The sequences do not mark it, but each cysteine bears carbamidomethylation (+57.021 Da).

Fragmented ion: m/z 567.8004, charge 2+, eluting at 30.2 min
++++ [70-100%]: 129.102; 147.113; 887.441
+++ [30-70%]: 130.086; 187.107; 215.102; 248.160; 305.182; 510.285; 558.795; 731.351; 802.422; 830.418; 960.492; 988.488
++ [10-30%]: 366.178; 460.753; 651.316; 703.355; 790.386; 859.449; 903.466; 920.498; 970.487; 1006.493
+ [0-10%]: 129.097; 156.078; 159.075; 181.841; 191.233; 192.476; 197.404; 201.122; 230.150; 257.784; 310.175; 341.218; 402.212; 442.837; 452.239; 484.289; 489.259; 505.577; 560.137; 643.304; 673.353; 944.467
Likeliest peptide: DVIRSCVGTK, high
PTMs: only the fixed ones
Chemical formula: C46H83N15O16S
Share of listed intensity explained: 86%
Bonds covered: 7 of 9
Protein match: T-complex protein 1 subunit gamma (LOC113503333, A0A7E5WJN2)
Position in protein: 156-165
Organism: Trichoplusia ni
Neutral mass: 1133.586 Da
Stretches of unproven order: I3-R4, S5-C6
Peak annotations:
ion	m/z
y1	147.113
y2	248.160
y3	305.182
y6	651.316
y8	920.498
y8^2	460.753
y9^2	510.285
b2	215.102
b4	484.289
b6	731.351
b6^2	366.178
b7	830.418
b8	887.441
b9	988.488
y1-H2O	129.102
y1-NH3	130.086
y2-H2O	230.150
y7-NH3	790.386
y8-NH3	903.466
y8-NH3^2	452.239
b3-H2O	310.175
a2	187.107
a6	703.355
a7	802.422
a8	859.449
a9	960.492
prec-H2O^2	558.795
internal GT	159.075

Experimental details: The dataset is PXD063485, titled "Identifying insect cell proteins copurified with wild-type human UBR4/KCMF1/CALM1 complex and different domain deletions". The specimen is from Trichoplusia ni. The sample: strain: High Five cells; material: purified recombinant human UBR4/KCMF1/CALM1 complex with copurified insect proteins; extract: HisTrap affinity and size-exclusion purification. The protein sample was treated with trypsin for digestion. For these measurements the instrument was Orbitrap Exploris 480 and fragmentation was done by HCD.